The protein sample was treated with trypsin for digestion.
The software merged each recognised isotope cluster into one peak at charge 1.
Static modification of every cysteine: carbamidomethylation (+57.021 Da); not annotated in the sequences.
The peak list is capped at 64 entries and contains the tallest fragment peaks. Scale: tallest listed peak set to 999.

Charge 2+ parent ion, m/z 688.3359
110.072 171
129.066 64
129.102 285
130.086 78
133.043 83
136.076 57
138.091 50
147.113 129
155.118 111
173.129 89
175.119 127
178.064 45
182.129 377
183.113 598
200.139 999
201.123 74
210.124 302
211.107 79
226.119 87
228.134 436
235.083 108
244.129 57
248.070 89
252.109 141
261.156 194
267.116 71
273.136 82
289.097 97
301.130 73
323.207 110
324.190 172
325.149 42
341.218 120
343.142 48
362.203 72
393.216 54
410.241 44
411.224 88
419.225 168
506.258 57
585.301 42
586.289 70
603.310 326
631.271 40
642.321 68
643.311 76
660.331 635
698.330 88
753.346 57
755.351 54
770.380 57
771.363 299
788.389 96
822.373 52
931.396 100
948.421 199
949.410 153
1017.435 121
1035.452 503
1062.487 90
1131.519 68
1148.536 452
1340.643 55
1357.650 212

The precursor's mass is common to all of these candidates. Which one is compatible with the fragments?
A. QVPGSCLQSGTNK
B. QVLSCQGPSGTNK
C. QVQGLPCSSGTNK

B: QVLSCQGPSGTNK. Number of matched b and y ions: 7 for A, 13 for B and 7 for C.

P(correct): 99%
Ions assigned:
a2 200.139
y7 660.331
internal-LS-H2O 183.113
y10 1035.452
y11 1148.536
b2 228.134
y6 603.310
b2-H2O 210.124
y8-NH3 771.363
y1-H2O 129.102
y9 948.421
y2 261.156
b3-NH3 324.190
y4 419.225
y1 147.113
y10-H2O 1017.435
b3 341.218
b3-H2O 323.207
y9-NH3 931.396
internal-CQ 289.097
y8 788.389
internal-SC 248.070
internal-LS-CO 173.129
b6-H2O 698.330
b4-NH3 411.224
imm. C(cam) 133.043
b2-NH3 211.107
y1-NH3 130.086
internal-LS 201.123
y3 362.203
y6-NH3 586.289
y7-H2O 642.321
y11-NH3 1131.519
y8-H2O 770.380
y2-NH3 244.129
y5 506.258
b7-H2O 755.351
b4-H2O 410.241
y6-H2O 585.301